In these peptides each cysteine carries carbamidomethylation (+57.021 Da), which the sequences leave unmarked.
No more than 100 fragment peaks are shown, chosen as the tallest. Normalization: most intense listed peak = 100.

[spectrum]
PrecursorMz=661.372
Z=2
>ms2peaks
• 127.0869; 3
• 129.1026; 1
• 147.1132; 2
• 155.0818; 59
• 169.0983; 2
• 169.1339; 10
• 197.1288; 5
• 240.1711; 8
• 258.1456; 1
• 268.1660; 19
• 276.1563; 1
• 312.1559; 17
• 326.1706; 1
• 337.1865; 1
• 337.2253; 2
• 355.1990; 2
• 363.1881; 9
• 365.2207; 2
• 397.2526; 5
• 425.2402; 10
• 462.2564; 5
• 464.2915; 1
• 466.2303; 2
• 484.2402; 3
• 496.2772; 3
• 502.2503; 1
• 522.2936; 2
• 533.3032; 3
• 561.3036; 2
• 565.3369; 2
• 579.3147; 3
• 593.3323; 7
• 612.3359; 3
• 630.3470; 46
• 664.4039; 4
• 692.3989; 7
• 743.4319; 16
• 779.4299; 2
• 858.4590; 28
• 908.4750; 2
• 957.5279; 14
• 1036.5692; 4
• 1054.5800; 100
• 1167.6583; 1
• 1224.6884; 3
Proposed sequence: PGIPVDLPAVSEK [low] / PGLPVDLPAVSEK [low]
Observed mass: 1320.729 Da
Fragment ions (first sequence): 127.0869 is a2; 129.1026 is y1-H2O; 147.1132 is y1; 155.0818 is b2; 169.0983 is int. PA; 169.1339 is int. PV-CO; 197.1288 is int. PV; 240.1711 is a3; 258.1456 is y2-H2O; 268.1660 is b3; 276.1563 is y2; 312.1559 is int. PVD; 326.1706 is int. DLP; 337.2253 is a4; 355.1990 is int. PAVS; 363.1881 is y3; 365.2207 is b4; 425.2402 is int. IPVD; 462.2564 is y4; 464.2915 is b5; 484.2402 is int. PAVSE; 522.2936 is int. PVDLP; 561.3036 is b6-H2O; 579.3147 is b6; 593.3323 is int. PVDLPA; 612.3359 is y6-H2O; 630.3470 is y6; 664.4039 is a7; 692.3989 is b7; 743.4319 is y7; 858.4590 is y8; 957.5279 is y9; 1036.5692 is y10-H2O; 1054.5800 is y10; 1167.6583 is y11; 1224.6884 is y12

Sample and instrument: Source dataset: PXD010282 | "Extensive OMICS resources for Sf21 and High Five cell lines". Species listed for the study: Spodoptera frugiperda and Trichoplusia ni. Protein cleavage by trypsin. Fragment m/z values are singly charged equivalents where a charge could be assigned, and as recorded otherwise.